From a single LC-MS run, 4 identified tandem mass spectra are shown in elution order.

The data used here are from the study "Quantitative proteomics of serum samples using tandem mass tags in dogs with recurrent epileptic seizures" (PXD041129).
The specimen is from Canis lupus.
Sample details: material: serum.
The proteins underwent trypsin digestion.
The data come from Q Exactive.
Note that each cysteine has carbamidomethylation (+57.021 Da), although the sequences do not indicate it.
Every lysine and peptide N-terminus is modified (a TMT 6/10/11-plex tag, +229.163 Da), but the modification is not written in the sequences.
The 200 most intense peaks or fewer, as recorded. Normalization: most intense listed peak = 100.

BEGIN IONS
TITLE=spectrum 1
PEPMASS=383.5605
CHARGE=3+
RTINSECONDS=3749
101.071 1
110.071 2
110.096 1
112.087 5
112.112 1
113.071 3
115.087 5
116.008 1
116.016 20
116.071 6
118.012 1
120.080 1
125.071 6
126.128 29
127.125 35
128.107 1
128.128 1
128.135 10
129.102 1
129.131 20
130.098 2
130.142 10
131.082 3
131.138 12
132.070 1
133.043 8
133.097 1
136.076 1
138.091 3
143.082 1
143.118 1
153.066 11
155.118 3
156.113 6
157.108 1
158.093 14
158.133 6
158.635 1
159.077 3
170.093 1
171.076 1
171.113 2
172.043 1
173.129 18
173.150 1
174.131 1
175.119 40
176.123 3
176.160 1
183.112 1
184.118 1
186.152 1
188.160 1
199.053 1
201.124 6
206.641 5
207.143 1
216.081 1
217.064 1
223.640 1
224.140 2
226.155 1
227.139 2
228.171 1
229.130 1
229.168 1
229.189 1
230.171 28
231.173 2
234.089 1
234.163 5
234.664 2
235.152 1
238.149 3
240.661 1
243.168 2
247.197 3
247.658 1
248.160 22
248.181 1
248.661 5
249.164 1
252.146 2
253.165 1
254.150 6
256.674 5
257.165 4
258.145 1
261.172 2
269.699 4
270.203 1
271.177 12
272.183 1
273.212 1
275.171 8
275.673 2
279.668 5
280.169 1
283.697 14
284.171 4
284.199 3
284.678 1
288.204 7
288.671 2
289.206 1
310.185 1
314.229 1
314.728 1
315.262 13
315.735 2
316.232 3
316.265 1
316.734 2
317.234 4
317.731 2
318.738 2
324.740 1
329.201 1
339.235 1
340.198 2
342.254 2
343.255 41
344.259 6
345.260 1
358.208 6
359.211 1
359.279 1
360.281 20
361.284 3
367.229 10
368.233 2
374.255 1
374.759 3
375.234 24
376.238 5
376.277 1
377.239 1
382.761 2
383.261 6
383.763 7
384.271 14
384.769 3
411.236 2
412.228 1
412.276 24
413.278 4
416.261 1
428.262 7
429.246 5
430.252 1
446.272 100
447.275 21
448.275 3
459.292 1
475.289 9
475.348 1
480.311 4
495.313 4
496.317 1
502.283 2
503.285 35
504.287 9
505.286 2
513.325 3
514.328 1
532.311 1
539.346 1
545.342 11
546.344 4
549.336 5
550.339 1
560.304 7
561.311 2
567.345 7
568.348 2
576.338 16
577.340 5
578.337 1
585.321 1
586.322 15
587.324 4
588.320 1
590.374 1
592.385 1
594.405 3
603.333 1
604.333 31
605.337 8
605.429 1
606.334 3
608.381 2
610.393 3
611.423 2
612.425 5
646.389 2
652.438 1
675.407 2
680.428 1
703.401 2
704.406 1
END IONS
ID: LCTVASLR
Assignment confidence: 99%
Peak annotations: immonium R-NH3 at 112.087, tag reporter at 126.128, tag reporter at 127.125, tag reporter at 128.128, tag reporter at 128.135, tag reporter at 129.131, tag reporter at 130.142, internal AS-CO at 131.082, tag reporter at 131.138, immonium C(cam) at 133.043, internal VA-CO at 143.118, y1-H2O at 157.108, y1-NH3 at 158.093, internal AS at 159.077, internal VA at 171.113, internal TV-CO at 173.129, internal TV-CO isotope at 174.131, y1 at 175.119, y1 isotope at 176.123, internal TV-H2O at 183.112, internal TV at 201.124, y4++ at 223.640, whole tag at 230.171, whole tag isotope at 231.173, internal VAS at 258.145, y2-NH3 at 271.177, y2-NH3 isotope at 272.183, y2 at 288.204, y2 isotope at 289.206, a1 at 315.262, a1 isotope at 316.265, b1 at 343.255, b1 isotope at 344.259, b1 2nd isotope at 345.260, y3-NH3 at 358.208, y3-NH3 isotope at 359.211, y3 at 375.234, y3 isotope at 376.238, y3 2nd isotope at 377.239, y4-H2O at 428.262, y4-NH3 at 429.246, y4-NH3 isotope at 430.252, y4 at 446.272, y4 isotope at 447.275, y4 2nd isotope at 448.275, a2 at 475.289, b2 at 503.285, b2 isotope at 504.287, b2 2nd isotope at 505.286, y5 at 545.342, y5 isotope at 546.344, a3 at 576.338, a3 isotope at 577.340, b3-H2O at 586.322, b3-H2O isotope at 587.324, b3 at 604.333, b3 isotope at 605.337, y6 at 646.389, a4 at 675.407, b4 at 703.401, b4 isotope at 704.406

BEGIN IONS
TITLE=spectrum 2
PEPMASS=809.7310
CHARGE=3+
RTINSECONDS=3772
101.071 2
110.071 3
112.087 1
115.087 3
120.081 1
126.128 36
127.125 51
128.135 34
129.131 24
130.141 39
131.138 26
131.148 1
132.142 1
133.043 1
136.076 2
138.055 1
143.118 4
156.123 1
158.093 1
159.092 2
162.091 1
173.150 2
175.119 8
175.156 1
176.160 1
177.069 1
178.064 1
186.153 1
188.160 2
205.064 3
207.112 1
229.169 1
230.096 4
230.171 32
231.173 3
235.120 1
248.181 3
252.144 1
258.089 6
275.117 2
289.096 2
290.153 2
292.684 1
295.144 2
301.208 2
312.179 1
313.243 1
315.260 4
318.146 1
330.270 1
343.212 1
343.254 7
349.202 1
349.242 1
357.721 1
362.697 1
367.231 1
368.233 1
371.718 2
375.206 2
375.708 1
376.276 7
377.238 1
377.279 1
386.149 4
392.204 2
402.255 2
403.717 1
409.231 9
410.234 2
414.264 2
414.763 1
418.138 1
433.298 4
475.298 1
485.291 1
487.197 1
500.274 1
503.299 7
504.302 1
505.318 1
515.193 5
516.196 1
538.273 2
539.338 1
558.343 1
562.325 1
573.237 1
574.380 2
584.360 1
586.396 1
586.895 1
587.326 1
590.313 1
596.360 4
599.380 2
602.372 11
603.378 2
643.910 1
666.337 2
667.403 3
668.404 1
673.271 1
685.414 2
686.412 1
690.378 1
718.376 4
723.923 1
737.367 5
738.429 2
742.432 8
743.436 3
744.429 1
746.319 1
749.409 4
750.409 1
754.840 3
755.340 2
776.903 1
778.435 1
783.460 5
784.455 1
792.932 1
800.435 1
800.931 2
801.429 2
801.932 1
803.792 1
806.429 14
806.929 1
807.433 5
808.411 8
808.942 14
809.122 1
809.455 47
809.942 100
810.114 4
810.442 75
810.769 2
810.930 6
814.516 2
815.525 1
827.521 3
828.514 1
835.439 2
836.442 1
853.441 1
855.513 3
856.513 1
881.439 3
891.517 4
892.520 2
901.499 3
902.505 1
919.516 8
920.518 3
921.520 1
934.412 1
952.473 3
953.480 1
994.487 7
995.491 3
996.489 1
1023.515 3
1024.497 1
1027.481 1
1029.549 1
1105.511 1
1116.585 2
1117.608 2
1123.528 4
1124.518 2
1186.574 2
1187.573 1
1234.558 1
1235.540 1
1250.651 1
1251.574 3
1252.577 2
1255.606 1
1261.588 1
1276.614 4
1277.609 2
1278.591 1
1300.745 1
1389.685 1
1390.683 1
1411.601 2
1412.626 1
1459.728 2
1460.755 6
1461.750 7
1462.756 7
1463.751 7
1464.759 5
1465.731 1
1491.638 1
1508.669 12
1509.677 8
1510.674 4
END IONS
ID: ATTVM[Oxidation]GIPCQEWAAQEPHR
Assignment confidence: 99%
Peak annotations: immonium Q at 101.071, immonium H at 110.071, immonium R-NH3 at 112.087, tag reporter at 126.128, tag reporter at 127.125, tag reporter at 128.135, tag reporter at 129.131, tag reporter at 130.141, tag reporter at 131.138, tag reporter at 131.148, tag reporter isotope at 132.142, immonium C(cam) at 133.043, y1-NH3 at 158.093, immonium W at 159.092, y1 at 175.119, whole tag at 230.171, whole tag isotope at 231.173, b1 at 301.208, y2 at 312.179, internal M[Oxidation]GI at 318.146, internal PCQ at 386.149, y3-NH3 at 392.204, b2 at 402.255, y3 at 409.231, y3 isotope at 410.234, internal CQE at 418.138, b3-H2O at 485.291, b3 at 503.299, b3 isotope at 504.302, internal PCQE at 515.193, internal PCQE isotope at 516.196, y4 at 538.273, a4 at 574.380, b4-H2O at 584.360, b4 at 602.372, b4 isotope at 603.378, y5 at 666.337, b5-CH4SO at 685.414, b5-CH4SO isotope at 686.412, y6 at 737.367, b6-CH4SO at 742.432, b6-CH4SO isotope at 743.436, y12-NH3++ at 746.319, b5 at 749.409, b5 isotope at 750.409, y12++ at 754.840, y12++ isotope at 755.340, a6 at 778.435, b6 at 806.429, b6 isotope at 807.433, b7-CH4SO at 855.513, b7-CH4SO isotope at 856.513, a7 at 891.517, a7 isotope at 892.520, b7-H2O at 901.499, b7-H2O isotope at 902.505, b7 at 919.516, b7 isotope at 920.518, b7 2nd isotope at 921.520, y8 at 994.487, y8 isotope at 995.491, y8 2nd isotope at 996.489, y9-H2O at 1105.511, y9 at 1123.528, y10-NH3 at 1234.558, y10 at 1251.574, y10 isotope at 1252.577, y12-NH3 at 1491.638, y12 at 1508.669, y12 isotope at 1509.677, y12 2nd isotope at 1510.674
Probably co-isolated: ICSQYAAYGK/2 at m/z 809.94, with y1 at 376.276, y2 at 433.298, b3 at 590.313, y3 at 596.360, b4 at 718.376, b5 at 881.439, b6 at 952.473, b7 at 1023.515, y8 at 1116.585, b8 at 1186.574, y9 at 1276.614

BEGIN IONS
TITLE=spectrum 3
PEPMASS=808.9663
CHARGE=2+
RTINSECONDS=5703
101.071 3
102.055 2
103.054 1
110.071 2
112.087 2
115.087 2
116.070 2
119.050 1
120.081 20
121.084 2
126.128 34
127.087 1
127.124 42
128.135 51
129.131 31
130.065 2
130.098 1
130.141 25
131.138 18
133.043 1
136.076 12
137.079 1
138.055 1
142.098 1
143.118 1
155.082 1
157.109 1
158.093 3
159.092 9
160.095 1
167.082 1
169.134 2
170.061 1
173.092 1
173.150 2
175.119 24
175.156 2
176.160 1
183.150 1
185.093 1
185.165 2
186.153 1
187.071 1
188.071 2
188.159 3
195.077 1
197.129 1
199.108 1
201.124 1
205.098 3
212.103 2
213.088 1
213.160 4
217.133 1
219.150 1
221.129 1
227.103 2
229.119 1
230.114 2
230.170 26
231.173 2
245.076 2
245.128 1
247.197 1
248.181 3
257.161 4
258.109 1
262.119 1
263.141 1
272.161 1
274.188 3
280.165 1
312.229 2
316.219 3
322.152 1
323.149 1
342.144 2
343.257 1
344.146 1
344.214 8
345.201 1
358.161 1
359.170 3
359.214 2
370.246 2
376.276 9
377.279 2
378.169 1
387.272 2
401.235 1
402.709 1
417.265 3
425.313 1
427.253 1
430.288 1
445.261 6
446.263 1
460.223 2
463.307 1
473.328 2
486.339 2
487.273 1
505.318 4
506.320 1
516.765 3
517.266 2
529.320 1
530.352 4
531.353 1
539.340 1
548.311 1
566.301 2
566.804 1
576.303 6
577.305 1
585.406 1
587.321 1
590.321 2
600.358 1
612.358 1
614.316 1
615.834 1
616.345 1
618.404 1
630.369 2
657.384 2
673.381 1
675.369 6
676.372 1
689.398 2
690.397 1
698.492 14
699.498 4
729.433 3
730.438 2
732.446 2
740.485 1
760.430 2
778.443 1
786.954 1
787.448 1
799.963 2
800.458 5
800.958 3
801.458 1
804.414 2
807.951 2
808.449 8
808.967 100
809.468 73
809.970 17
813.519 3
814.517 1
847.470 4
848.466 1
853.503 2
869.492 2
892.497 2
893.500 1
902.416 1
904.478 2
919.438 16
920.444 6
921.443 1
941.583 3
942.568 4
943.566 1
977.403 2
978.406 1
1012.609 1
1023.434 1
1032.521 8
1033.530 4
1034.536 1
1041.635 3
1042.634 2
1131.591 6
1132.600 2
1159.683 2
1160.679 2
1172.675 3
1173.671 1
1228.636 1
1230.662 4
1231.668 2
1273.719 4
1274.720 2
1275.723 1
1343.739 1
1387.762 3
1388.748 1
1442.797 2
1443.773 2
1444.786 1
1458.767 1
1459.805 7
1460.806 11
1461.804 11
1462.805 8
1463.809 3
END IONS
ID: NTMVEDLVVLVR
Assignment confidence: 99%
Peak annotations: immonium E at 102.055, immonium R-NH3 at 112.087, tag reporter at 126.128, tag reporter at 127.124, tag reporter at 128.135, tag reporter at 129.131, tag reporter at 130.141, tag reporter at 131.138, y1-H2O at 157.109, y1-NH3 at 158.093, y1 at 175.119, whole tag at 230.170, whole tag isotope at 231.173, y2-NH3 at 257.161, y2 at 274.188, internal LVV at 312.229, a1 at 316.219, internal VED at 344.146, b1 at 344.214, internal EDL at 358.161, y3-NH3 at 370.246, y3 at 387.272, a2 at 417.265, internal LVVL at 425.313, b2-H2O at 427.253, b2 at 445.261, b2 isotope at 446.263, y4 at 486.339, a3 at 548.311, b3 at 576.303, b3 isotope at 577.305, y5 at 585.406, b4 at 675.369, b4 isotope at 676.372, y6 at 698.492, y6 isotope at 699.498, parent-H2O++ at 799.963, parent-NH3++ at 800.458, parent-NH3++ isotope at 800.958, parent-NH3++ 2nd isotope at 801.458, b5 at 804.414, parent++ at 808.967, parent++ isotope at 809.468, parent++ 2nd isotope at 809.970, y7 at 813.519, y7 isotope at 814.517, b6-NH3 at 902.416, b6 at 919.438, b6 isotope at 920.444, b6 2nd isotope at 921.443, y8 at 942.568, y8 isotope at 943.566, b7 at 1032.521, b7 isotope at 1033.530, b7 2nd isotope at 1034.536, y9 at 1041.635, y9 isotope at 1042.634, b8 at 1131.591, b8 isotope at 1132.600, y10 at 1172.675, y10 isotope at 1173.671, b9 at 1230.662, b9 isotope at 1231.668, y11 at 1273.719, y11 isotope at 1274.720, y11 2nd isotope at 1275.723, b10 at 1343.739

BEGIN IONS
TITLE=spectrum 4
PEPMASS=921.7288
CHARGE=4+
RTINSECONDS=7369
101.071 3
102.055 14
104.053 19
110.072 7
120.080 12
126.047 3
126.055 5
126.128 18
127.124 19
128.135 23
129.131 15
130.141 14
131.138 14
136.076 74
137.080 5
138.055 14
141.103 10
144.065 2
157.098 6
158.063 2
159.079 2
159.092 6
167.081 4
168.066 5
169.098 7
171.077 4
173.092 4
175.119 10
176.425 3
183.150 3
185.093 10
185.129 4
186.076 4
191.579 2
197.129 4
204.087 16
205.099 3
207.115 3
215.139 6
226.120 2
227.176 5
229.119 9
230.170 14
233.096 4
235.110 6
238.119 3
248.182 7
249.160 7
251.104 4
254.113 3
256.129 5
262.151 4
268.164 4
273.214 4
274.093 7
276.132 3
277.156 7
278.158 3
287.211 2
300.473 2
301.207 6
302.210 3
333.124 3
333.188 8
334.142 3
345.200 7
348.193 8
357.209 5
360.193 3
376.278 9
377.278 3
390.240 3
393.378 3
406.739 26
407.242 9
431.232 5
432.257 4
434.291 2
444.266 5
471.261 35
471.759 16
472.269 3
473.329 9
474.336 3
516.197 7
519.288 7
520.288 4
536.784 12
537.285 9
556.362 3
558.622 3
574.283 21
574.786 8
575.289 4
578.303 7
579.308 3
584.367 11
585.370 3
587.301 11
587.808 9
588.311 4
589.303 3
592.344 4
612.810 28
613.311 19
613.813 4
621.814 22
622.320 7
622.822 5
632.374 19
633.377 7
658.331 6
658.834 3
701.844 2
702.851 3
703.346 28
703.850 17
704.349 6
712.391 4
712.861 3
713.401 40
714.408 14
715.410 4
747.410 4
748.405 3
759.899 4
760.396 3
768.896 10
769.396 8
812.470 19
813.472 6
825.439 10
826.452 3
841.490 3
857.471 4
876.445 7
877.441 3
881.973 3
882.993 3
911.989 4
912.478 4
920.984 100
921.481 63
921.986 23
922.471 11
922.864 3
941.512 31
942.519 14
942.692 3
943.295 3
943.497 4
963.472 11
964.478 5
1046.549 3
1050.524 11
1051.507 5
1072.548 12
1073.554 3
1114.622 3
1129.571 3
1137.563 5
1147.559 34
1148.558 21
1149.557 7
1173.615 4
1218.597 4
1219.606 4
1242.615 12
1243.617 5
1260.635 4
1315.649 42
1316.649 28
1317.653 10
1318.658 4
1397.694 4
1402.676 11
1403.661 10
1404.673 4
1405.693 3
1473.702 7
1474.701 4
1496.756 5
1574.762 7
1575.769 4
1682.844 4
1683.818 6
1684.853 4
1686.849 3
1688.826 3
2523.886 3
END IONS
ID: APSVEVEMTSYLLLAYLTASPAPSSEDLSVASR
Assignment confidence: 99%
Peak annotations: immonium E at 102.055, immonium M at 104.053, tag reporter at 126.128, tag reporter at 127.124, tag reporter at 128.135, tag reporter at 129.131, tag reporter at 130.141, tag reporter at 131.138, immonium Y at 136.076, immonium Y isotope at 137.080, internal PA-CO at 141.103, internal PS-CO at 157.098, internal PS-H2O at 167.081, internal PA at 169.098, internal TA at 173.092, y1 at 175.119, internal PS at 185.093, internal LA at 185.129, internal LT-H2O at 197.129, internal MT-CO at 205.099, internal LT at 215.139, internal LL at 227.176, internal VE at 229.119, whole tag at 230.170, internal MT at 233.096, internal AY at 235.110, internal ASP-H2O at 238.119, internal YL-CO at 249.160, internal SY at 251.104, internal ASP at 256.129, y2 at 262.151, a1 at 273.214, internal YL at 277.156, internal YL isotope at 278.158, b1 at 301.207, b1 isotope at 302.210, y3 at 333.188, internal LAY at 348.193, internal YLL at 390.240, y4 at 432.257, internal PSSED at 516.197, y5 at 519.288, y5 isotope at 520.288, a4 at 556.362, y11++ at 574.283, y11++ isotope at 574.786, y11++ 2nd isotope at 575.289, b4 at 584.367, b4 isotope at 585.370, y6 at 632.374, y6 isotope at 633.377, y13++ at 658.331, y13++ isotope at 658.834, y14++ at 701.844, b5 at 713.401, b5 isotope at 714.408, b5 2nd isotope at 715.410, y7 at 747.410, b6 at 812.470, b6 isotope at 813.472, y8 at 876.445, y8 isotope at 877.441, b7 at 941.512, b7 isotope at 942.519, y9 at 963.472, y9 isotope at 964.478, b8 at 1072.548, b8 isotope at 1073.554, y11 at 1147.559, y11 isotope at 1148.558, y11 2nd isotope at 1149.557, b9 at 1173.615, y12 at 1218.597, y12 isotope at 1219.606, b10-H2O at 1242.615, b10-H2O isotope at 1243.617, b10 at 1260.635, y13 at 1315.649, y13 isotope at 1316.649, y13 2nd isotope at 1317.653, y13 3rd isotope at 1318.658, y14 at 1402.676, y15 at 1473.702, y15 isotope at 1474.701, y16 at 1574.762, y16 isotope at 1575.769, y32-NH3++ at 1683.818